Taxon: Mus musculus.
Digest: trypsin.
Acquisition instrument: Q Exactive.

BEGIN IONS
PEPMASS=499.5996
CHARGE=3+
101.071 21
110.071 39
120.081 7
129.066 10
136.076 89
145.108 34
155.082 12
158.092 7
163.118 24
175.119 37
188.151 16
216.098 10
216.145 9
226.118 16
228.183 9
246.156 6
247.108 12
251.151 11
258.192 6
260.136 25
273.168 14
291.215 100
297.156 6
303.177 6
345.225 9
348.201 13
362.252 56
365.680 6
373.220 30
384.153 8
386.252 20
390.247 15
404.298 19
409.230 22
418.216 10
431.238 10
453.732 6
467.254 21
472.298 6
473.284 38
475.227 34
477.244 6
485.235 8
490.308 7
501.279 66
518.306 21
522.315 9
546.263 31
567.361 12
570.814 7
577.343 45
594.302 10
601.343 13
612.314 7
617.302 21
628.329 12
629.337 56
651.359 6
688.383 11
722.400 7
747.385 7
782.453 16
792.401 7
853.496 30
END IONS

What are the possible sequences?
[iTRAQ4plex]-DLQQYQSQAK[iTRAQ4plex], 0.90

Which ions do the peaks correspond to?
y1 at 291.215 | y2 at 362.252 | y3 at 490.308 | y4 at 577.343 | b1 at 260.136 | b2 at 373.220 | b3 at 501.279 | b4 at 629.337 | b5 at 792.401 | y3-H2O at 472.298 | b4-NH3 at 612.314 | a2 at 345.225 | a3 at 473.284 | a4 at 601.343 | int(QS) at 216.098 | Q immonium at 101.071 | Y immonium at 136.076 | tag ion at 145.108